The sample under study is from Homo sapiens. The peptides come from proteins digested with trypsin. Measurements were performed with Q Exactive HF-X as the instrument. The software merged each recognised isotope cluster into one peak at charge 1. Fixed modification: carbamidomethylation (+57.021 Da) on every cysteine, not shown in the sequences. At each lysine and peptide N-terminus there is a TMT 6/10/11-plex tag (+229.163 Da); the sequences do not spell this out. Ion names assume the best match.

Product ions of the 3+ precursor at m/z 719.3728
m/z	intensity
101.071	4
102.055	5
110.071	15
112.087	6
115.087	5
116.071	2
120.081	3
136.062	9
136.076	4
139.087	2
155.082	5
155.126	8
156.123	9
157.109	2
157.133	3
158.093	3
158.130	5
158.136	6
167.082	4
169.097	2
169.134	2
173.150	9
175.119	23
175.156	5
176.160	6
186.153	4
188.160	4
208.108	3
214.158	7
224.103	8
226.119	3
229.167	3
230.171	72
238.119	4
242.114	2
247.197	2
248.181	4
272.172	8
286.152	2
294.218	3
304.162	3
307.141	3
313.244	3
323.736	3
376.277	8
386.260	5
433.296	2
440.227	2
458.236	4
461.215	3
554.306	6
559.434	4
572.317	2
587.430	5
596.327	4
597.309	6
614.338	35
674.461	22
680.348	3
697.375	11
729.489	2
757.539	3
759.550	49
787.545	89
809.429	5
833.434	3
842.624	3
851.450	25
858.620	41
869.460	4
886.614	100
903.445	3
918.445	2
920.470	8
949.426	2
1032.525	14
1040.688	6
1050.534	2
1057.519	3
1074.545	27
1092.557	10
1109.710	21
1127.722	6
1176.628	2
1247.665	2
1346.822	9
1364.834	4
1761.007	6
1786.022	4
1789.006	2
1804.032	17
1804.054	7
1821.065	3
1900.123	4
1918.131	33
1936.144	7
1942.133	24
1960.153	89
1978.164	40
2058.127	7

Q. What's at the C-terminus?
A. Arginine (R)

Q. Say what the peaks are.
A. 175.12 [y1 +R]; 304.16 [y2 +E]; 614.34 [y5 +PGR]; 949.43 [y8 +PGT[Phospho]]; 587.43 [b1 +K]; 294.22 [b1^2]; 674.46 [b2 +S]; 787.55 [b3 +L]; 886.61 [b4 +V]; 1040.69 [b6 +PG]; 157.11 [y1-18]; 158.09 [y1-17]; 286.15 [y2-18]; 596.33 [y5-18]; 597.31 [y5-17]; 697.38 [y6-98]; 851.45 [y8-98]; 1109.71 [b7-98]; 559.43 [a1]; 759.55 [a3]; 858.62 [a4]; 440.23 [internal PGRE]; 102.06 [imm(E)]; 112.09 [imm(R-17)]; 230.17 [tag ion]

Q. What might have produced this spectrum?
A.
#1 KSLVPGS[Phospho]PGT[Phospho]PGRER: 99%

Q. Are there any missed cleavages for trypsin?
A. Cleavage was missed after K1 and R13, for a total of 2.